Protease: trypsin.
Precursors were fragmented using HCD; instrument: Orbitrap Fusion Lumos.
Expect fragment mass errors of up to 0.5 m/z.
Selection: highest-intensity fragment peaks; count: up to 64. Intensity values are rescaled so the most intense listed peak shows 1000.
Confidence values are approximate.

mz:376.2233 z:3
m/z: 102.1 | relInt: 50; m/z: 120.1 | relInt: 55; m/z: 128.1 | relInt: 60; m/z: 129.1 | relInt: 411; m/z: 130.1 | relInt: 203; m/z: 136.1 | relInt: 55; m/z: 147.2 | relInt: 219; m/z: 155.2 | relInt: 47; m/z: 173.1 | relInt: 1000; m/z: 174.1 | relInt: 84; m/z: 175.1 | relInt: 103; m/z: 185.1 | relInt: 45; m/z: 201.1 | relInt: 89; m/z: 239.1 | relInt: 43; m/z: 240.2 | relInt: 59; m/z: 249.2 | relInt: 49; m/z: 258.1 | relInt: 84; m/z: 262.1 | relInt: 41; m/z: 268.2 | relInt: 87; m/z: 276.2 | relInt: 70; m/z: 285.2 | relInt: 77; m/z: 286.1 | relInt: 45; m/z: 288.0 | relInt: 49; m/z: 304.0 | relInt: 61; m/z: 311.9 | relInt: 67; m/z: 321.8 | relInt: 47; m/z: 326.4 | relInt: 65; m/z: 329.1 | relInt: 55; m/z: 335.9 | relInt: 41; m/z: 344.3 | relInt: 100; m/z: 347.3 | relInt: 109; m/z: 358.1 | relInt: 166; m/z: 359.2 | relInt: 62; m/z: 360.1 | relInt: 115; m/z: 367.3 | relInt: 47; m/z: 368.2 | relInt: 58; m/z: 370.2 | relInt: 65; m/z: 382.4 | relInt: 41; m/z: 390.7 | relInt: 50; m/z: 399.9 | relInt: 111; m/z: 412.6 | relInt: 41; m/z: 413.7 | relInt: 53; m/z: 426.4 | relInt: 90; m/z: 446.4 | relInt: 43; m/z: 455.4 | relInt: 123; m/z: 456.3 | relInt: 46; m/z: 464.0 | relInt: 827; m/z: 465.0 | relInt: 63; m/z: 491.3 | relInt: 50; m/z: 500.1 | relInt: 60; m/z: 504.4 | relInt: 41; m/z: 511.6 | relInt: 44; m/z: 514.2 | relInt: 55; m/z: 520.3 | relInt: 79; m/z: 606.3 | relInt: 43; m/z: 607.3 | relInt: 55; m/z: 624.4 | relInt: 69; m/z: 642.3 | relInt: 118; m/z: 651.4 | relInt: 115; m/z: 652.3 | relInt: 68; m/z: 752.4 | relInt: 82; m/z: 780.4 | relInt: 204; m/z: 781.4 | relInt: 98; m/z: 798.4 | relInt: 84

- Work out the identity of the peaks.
  147.2: y1
276.2: y2
642.3: y6
798.4: y7
399.9: y7²⁺
464.0: y8²⁺
520.3: y9²⁺
201.1: b2
426.4: b8²⁺
129.1: y1-H2O
258.1: y2-H2O
624.4: y6-H2O
173.1: a2
347.3: y3 or y9³⁺
780.4: b7 or y7-H2O

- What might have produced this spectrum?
  SIKRPPTAEK 0.99

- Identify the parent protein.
  Echinoderm microtubule-associated protein-like 4 (Eml4, Q3UMY5), residues 171 to 180.